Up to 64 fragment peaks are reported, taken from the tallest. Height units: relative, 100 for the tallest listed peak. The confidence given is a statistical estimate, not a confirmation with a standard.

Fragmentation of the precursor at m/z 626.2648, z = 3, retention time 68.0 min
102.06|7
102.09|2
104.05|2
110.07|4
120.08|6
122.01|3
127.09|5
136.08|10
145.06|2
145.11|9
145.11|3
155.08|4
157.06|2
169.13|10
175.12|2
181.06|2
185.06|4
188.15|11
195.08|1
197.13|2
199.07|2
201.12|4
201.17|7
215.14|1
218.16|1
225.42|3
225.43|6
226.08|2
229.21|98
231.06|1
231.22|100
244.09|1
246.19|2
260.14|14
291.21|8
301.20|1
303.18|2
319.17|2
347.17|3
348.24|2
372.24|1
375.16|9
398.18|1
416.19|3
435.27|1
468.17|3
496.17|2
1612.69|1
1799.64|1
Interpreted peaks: y1 at 291.21, y2 at 348.24, y3 at 435.27, b1 at 260.14, b2 at 347.17, b3 at 496.17, a2 at 319.17, a3 at 468.17, cleaved tag at 145.11
Rank 1: (itraq4)-DSC(mmts)Q(deam)GDSGGPVVC(mmts)SGK(itraq4)
Est. probability: 35%
Not ruled out: (itraq4)-DSC(mmts)QGDSGGPVVC(mmts)SGK(itraq4) isolated at M+1 - 15%
Either deamidation, or the instrument picked a heavier isotope.
Measured neutral mass: 1875.773 Da

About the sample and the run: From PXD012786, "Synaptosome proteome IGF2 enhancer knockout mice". The sample was taken from Mus musculus. Sample conditions: strain: 129S1 background; material: striatal synaptosomes; itraq channels: wild type and Igf2 enhancer knockout striatum pools. The sample was digested using trypsin. Source instrument: Q Exactive.